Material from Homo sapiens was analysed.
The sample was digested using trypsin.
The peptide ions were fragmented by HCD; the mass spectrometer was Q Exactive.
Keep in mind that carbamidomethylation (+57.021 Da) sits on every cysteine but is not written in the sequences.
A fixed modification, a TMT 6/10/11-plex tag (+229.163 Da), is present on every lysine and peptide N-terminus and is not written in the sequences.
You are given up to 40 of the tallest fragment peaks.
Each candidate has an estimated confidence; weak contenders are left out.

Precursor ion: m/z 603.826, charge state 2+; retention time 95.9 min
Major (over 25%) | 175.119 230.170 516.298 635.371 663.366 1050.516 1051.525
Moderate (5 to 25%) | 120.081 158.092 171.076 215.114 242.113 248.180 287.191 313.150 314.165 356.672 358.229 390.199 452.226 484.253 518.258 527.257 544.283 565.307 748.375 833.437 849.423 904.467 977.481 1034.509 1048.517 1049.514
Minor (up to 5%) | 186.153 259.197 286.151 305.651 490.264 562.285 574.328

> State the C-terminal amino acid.
R (arginine).

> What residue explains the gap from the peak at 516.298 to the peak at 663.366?
The separation is 147.068, consistent with phenylalanine (F) at residue mass 147.068.

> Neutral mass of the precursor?
The expression (m/z − 1.00728) × 2 evaluates to 1205.637 Da.

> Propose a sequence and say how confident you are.
1) GATGFPGSAGR [99%]

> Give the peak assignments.
175.119: y1, 544.283: y6, 748.375: y8, 849.423: y9, 287.191: b1, 358.229: b2, 516.298: b4, 663.366: b5, 904.467: b8, 158.092: y1-NH3, 215.114: y2-NH3, 286.151: y3-NH3, 527.257: y6-NH3, 259.197: a1, 635.371: a5, 242.113: PGS internal, 313.150: PGSA internal, 120.081: immonium F, 230.170: cleaved tag

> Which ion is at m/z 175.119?
m/z 175.119 corresponds to y1, i.e. the last residue (R), charge 1+.

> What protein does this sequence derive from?
Collagen alpha-2(V) chain (COL5A2, P05997), residues 906 to 916.

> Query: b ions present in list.
b1, b2, b4, b5 and b8.

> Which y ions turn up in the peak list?
y1, y6, y8 and y9.